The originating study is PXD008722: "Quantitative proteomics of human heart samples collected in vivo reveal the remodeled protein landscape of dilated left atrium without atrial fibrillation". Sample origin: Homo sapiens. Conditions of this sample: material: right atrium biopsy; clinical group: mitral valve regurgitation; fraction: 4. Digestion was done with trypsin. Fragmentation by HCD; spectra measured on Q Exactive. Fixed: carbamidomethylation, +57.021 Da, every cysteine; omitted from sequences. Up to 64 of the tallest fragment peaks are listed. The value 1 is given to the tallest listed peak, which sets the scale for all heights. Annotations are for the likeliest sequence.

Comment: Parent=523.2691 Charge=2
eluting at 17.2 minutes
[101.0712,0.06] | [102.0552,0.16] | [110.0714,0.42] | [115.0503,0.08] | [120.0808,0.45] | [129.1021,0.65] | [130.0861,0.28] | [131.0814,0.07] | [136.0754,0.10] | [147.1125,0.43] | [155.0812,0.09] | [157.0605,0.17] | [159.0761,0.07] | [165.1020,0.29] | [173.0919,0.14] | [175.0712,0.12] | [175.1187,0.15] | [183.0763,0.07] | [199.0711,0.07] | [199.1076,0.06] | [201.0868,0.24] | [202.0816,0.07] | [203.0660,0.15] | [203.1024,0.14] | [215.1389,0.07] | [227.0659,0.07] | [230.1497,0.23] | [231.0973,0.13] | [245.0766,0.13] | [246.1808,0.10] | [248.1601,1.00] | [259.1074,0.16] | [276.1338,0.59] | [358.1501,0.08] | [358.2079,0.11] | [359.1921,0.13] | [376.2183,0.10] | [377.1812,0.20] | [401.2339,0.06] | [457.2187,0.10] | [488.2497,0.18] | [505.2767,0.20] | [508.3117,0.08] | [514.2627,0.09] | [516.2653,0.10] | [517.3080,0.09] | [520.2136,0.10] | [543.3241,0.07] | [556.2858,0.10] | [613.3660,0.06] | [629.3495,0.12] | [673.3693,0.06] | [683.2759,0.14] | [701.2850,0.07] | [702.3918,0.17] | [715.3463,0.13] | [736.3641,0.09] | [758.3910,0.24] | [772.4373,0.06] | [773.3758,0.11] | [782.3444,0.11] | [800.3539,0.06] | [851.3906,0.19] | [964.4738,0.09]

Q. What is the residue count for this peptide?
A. Length: 9 residues.

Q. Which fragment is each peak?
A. 147.1125 y1 | 246.1808 y2 | 508.3117 y4 | 702.3918 y6 | 401.2339 y7 2+ | 245.0766 b2 | 701.2850 b6 | 800.3539 b7 | 129.1021 y1-H2O | 130.0861 y1-NH3 | 227.0659 b2-H2O | 520.2136 b5-H2O | 683.2759 b6-H2O | 782.3444 b7-H2O | 102.0552 a1 | 514.2627 precursor-H2O 2+ | 358.1501 int. GHY | 457.2187 int. VGHY | 110.0714 H immonium | 136.0754 Y immonium

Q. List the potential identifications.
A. EDVGHYVVK
Certainty: near certain